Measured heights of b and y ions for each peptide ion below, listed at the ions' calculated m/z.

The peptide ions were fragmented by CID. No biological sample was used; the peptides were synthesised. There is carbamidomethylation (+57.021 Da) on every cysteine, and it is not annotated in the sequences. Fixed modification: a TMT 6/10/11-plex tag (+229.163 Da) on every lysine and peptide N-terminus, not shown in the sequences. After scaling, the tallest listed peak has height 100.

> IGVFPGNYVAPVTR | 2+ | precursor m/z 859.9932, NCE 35
343.2543 = 15 b1
400.2757 = 23 b2
472.2878 = 14 y4
488.7642 = 1 y9^2
499.3441 = 47 b3
537.2905 = 1 y10^2
543.3250 = 8 y5
610.8248 = 1 y11^2
642.3933 = 5 y6
646.4125 = 49 b4
800.4868 = 2 b6
805.4567 = 6 y7
914.5297 = 8 b7
919.4996 = 3 y8
976.5211 = 7 y9
1073.5739 = 100 y10
1077.5930 = 8 b8
1176.6615 = 15 b9
1220.6422 = 46 y11
1247.6986 = 22 b10
1319.7107 = 6 y12
1376.7321 = 43 y13
1443.8197 = 2 b12
1544.8674 = 5 b13

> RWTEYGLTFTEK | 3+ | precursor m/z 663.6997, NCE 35
303.6866 = 2 y3^2
376.2757 = 49 y1
377.2209 = 13 y4^2
386.2713 = 2 b1
401.7241 = 18 b4^2
483.2558 = 9 b5^2
484.2867 = 4 y6^2
505.3183 = 47 y2
511.7665 = 33 b6^2
512.7974 = 9 y7^2
568.3085 = 67 b7^2
572.3506 = 7 b2
594.3291 = 4 y8^2
606.3660 = 98 y3
618.8323 = 100 b8^2
692.3666 = 49 b9^2
742.8904 = 29 b10^2
753.4344 = 49 y4
802.4409 = 7 b4
807.4117 = 33 b11^2
854.4821 = 31 y5
965.5042 = 4 b5
967.5662 = 4 y6
1022.5257 = 11 b6
1024.5876 = 7 y7
1135.6097 = 18 b7
1187.6510 = 2 y8
1236.6575 = 4 b8

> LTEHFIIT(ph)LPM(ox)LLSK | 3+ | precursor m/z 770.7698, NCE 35
343.2543 = 2 b1
355.7054 = 1 b4^2
376.2757 = 4 y1
429.2396 = 5 b5^2
463.3078 = 9 y2
467.2857 = 16 y6^2
485.7816 = 9 b6^2
523.8277 = 2 y7^2
542.3236 = 6 b7^2
573.3445 = 1 b3
576.3918 = 6 y3
614.3347 = 1 y8^2
670.8767 = 1 y9^2
689.4759 = 6 y4
710.4034 = 2 b4
727.4188 = 3 y10^2
737.8990 = 100 b10^2
811.4167 = 2 b11^2
836.5113 = 2 y5
857.4719 = 1 b5
867.9588 = 5 b12^2
869.4824 = 4 y12^2
924.5008 = 5 b13^2
933.5640 = 25 y6
970.5559 = 3 b6
1046.6481 = 2 y7
1083.6400 = 3 b7
1227.6621 = 1 y8
1377.7380 = 2 b9

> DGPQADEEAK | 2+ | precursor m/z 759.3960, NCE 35
345.1971 = 45 b1
376.2757 = 26 y1
402.2186 = 10 b2
446.2347 = 1 y6^2
447.3128 = 42 y2
499.2714 = 3 b3
576.3555 = 22 y3
627.3300 = 17 b4
698.3671 = 16 b5
705.3980 = 100 y4
813.3940 = 95 b6
820.4250 = 16 y5
891.4621 = 14 y6
942.4366 = 19 b7
1019.5207 = 3 y7
1071.4792 = 35 b8
1116.5735 = 12 y8
1142.5164 = 19 b9
1173.5948 = 66 y9

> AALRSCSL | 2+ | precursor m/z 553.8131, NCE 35
219.1339 = 16 y2
301.2073 = 3 b1
321.2184 = 9 b4^2
364.7345 = 19 b5^2
368.1945 = 2 y6^2
372.2444 = 2 b2
379.1646 = 11 y3
403.7131 = 2 y7^2
444.7498 = 82 b6^2
466.1966 = 21 y4
485.3285 = 5 b3
488.2658 = 100 b7^2
622.2977 = 1 y5
641.4296 = 29 b4
728.4617 = 15 b5
735.3818 = 1 y6
888.4923 = 12 b6
975.5243 = 7 b7

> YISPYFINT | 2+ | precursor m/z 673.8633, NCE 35
234.1084 = 19 y2
347.1925 = 9 y3
393.2336 = 1 b1
494.2609 = 8 y4
506.3176 = 8 b2
593.3496 = 19 b3
657.3243 = 3 y5
690.4024 = 8 b4
754.3770 = 13 y6
841.4091 = 7 y7
853.4657 = 27 b5
1000.5341 = 70 b6
1113.6182 = 100 b7

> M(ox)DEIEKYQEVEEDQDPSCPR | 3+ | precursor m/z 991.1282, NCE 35
492.2325 = 2 b2
610.8335 = 4 b6^2
616.2872 = 100 y5
692.3652 = 4 b7^2
756.3944 = 2 b8^2
820.9157 = 11 b9^2
859.3727 = 16 y7
863.4018 = 2 b5
870.4500 = 9 b10^2
934.9713 = 5 b11^2
974.3996 = 4 y8
999.4926 = 2 b12^2
1054.9915 = 5 y15^2
1057.0060 = 24 b13^2
1103.4423 = 5 y9
1119.5127 = 2 y16^2
1121.0353 = 4 b14^2
1176.0548 = 2 y17^2
1178.5488 = 98 b15^2
1232.4849 = 5 y10
1240.5760 = 9 y18^2
1298.0896 = 2 y19^2
1331.5532 = 4 y11

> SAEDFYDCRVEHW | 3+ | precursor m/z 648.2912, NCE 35
205.0972 = 3 y1
317.2022 = 2 b1
342.1561 = 7 y2
388.2393 = 1 b2
443.7031 = 23 y6^2
471.1987 = 2 y3
501.2165 = 1 y7^2
517.2819 = 7 b3
570.2671 = 3 y4
582.7482 = 3 y8^2
632.3089 = 66 b4
656.2824 = 5 y9^2
687.3033 = 7 b9^2
713.7959 = 3 y10^2
736.8375 = 12 b10^2
778.3171 = 1 y11^2
779.3773 = 10 b5
801.3588 = 98 b11^2
813.8357 = 1 y12^2
869.8882 = 100 b12^2
886.3988 = 2 y6
942.4406 = 2 b6
1001.4258 = 4 y7
1057.4675 = 20 b7